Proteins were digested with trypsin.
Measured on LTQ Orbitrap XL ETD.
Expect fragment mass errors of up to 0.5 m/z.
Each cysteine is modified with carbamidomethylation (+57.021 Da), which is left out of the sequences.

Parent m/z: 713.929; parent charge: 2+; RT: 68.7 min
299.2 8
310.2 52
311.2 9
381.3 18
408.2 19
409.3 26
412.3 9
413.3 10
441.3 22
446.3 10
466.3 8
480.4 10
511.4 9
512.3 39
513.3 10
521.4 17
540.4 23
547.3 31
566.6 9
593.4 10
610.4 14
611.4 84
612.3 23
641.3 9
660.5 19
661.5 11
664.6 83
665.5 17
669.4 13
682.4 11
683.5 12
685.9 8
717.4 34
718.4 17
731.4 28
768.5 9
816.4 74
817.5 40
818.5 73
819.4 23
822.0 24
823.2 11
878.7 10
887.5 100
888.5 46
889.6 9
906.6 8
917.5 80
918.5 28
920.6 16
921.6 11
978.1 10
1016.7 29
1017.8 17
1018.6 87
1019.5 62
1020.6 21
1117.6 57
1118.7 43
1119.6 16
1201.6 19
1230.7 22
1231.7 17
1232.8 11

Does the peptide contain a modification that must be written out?
No, none.

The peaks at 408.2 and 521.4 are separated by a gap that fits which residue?
The peaks are 113.2 apart, matching leucine or isoleucine (L/I) with residue mass 113.1.

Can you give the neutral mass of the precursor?
It comes to 1425.843 Da, via (m/z − 1.00728) × 2.

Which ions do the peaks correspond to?
y3 (408.2) | y4 (521.4) | y6 (717.4) | y7 (816.4) | y8 (887.5) | y9 (1018.6) | y10 (1117.6) | y11 (1230.7) | y12++ (664.6) | b3 (310.2) | b4 (409.3) | b5 (540.4) | b6 (611.4) | b9 (906.6) | b6-H2O (593.4) | a4 (381.3) | a5 (512.3) | a7 (682.4) | b6 isotope (612.3) | y6 isotope (718.4) | y7 isotope (817.5) | y8 isotope (888.5) | y10 isotope (1118.7) | y11 isotope (1231.7)

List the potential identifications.
1. VPIVMAVPVLFNK - 99%

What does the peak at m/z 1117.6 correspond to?
The annotation at m/z 1117.6 is y10, which stands for the last 10 residues (VMAVPVLFNK), charge 1+.

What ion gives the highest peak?
The peak at m/z 887.5 is assigned to y8, which represents the last 8 residues (AVPVLFNK), charge 1+.

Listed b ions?
b3, b4, b5, b6 and b9.